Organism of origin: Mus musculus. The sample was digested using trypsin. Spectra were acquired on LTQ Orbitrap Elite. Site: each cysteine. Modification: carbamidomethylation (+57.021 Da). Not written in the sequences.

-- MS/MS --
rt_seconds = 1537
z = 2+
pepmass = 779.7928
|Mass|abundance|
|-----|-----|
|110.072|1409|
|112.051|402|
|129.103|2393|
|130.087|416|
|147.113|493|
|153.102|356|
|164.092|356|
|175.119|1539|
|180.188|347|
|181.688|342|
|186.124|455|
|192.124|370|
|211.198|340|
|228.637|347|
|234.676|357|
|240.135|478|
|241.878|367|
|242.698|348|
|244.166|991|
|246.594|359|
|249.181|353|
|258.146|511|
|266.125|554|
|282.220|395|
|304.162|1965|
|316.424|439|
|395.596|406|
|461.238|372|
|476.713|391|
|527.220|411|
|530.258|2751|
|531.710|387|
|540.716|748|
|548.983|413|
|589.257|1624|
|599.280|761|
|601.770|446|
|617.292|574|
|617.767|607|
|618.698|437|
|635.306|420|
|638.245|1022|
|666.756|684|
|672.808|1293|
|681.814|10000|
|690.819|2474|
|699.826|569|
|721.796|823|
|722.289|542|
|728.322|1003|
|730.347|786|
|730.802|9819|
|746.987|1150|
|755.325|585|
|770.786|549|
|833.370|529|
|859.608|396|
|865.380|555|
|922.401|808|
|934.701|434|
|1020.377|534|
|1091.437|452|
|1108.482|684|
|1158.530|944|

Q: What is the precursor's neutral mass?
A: 1557.571 Da, where the mass equals 2 times (m/z − 1.00728).

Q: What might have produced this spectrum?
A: KGS[+79.9663]WGHES[+79.9663]PEER (confidence 99%)

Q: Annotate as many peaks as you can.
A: 175.119 = y1, 304.162 = y2, 530.258 = y4, 1020.377 = y8, 186.124 = b2, 599.280 = y5-H3PO4, 728.322 = y6-H3PO4, 865.380 = y7-H3PO4, 922.401 = y8-H3PO4, 1108.482 = y9-H3PO4, 638.245 = y10-H3PO4++, 666.756 = y11-H3PO4++, 635.306 = b6-H3PO4, 730.802 = prec-H3PO4++, 770.786 = prec-H2O++, 110.072 = imm H

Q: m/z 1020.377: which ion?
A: For m/z 1020.377, the assignment is y8: the last 8 residues (GHESPEER), charge 1+.